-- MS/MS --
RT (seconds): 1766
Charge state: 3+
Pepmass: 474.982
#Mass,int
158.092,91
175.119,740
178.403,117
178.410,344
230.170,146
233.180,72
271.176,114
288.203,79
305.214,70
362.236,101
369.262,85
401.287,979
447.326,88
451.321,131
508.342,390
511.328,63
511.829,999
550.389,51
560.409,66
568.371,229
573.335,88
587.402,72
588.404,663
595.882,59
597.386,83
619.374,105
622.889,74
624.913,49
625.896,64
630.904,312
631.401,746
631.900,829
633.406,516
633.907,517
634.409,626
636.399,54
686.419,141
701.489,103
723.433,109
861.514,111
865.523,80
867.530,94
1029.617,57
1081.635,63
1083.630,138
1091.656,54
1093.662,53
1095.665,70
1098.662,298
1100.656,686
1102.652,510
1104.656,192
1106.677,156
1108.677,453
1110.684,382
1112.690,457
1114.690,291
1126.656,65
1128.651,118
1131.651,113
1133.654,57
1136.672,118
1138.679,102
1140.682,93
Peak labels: y1 +R 175.119; y2 +L 288.203; y3 +I 401.287; y5 +GD 573.335; y6 +I 686.419; b1 2+ +(+304.21)-K(+304.21) 369.262; b4 2+ +IGD 511.829; b5 2+ +I 568.371; b6 2+ +L 624.913; y1-NH3 158.092; y2-NH3 271.176; whole tag 305.214
Peptide call: (+304.21)-K(+304.21)IGDILR - 0.98
Mods: a TMTpro tag on the N-terminus and a TMTpro tag on K1 | Elemental formula: C52[13C]14H117N13[15N]4O16 | Bond coverage: 5 of 6 | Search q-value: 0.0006 | Observed mass: 1421.924 Da | Order not fixed by the main ion series: G3-D4

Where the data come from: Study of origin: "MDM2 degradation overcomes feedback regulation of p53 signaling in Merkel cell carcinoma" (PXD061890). Derived from Homo sapiens. Digestion enzyme: trypsin. Peptides were fragmented with HCD and the spectra were recorded on Orbitrap Fusion Lumos.